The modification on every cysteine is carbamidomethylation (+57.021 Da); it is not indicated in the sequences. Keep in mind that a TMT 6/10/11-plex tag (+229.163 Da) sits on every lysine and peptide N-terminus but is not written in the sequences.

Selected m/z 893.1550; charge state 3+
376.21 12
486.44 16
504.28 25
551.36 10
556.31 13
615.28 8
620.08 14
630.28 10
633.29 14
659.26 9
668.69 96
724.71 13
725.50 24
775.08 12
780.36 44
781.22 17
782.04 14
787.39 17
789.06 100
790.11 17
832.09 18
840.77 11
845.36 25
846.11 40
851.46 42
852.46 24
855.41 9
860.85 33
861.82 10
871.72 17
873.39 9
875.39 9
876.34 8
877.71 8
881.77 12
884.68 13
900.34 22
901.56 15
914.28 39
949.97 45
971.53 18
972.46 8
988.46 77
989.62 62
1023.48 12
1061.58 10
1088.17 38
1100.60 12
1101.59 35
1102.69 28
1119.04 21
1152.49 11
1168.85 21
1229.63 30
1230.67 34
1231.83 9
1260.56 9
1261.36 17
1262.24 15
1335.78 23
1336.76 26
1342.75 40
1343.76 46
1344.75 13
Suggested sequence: LVNACLAEELPHIHAFEQK
Assignment confidence: 0.99
Elemental formula: C115[13C]8H195N29[15N]2O33S
Calculated monoisotopic mass: 2676.4463 Da
Source protein: BolA-like protein 2 (BOLA2, Q9H3K6)
Position in protein: 55-73
Identified fragments: 376.21 = y1, 504.28 = y2, 556.31 = b3, 615.28 = b9++ or y3-H2O, 620.08 = y8++, 633.29 = y3, 668.69 = y9++, 780.36 = y4, 781.22 = y4 isotope, 787.39 = b5, 789.06 = b12++, 851.46 = y5, 852.46 = y5 isotope, 900.34 = b6, 914.28 = b14++, 949.97 = b15++, 971.53 = b7, 972.46 = b7 isotope, 988.46 = y6, 989.62 = y6 isotope, 1023.48 = b16++, 1061.58 = y16++, 1100.60 = b8, 1101.59 = y7, 1102.69 = y7 isotope, 1119.04 = y17++, 1229.63 = b9, 1335.78 = y9, 1342.75 = b10

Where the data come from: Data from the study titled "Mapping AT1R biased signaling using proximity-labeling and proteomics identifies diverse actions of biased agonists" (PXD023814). Organism of origin: Homo sapiens. Doxycycline-induced AT1R-APEX cells, biotin-phenol/H2O2 labeling, TCA precipitation, streptavidin enrichment, LysC/trypsin on-bead digestion, SL-TMT labeling and pooling, Sep-Pak C18; Orbitrap Fusion / Fusion Lumos LC-MS/MS. The proteins were cleaved with trypsin. Precursor fragmentation: CID. Fragment m/z values are accurate only to about 0.5.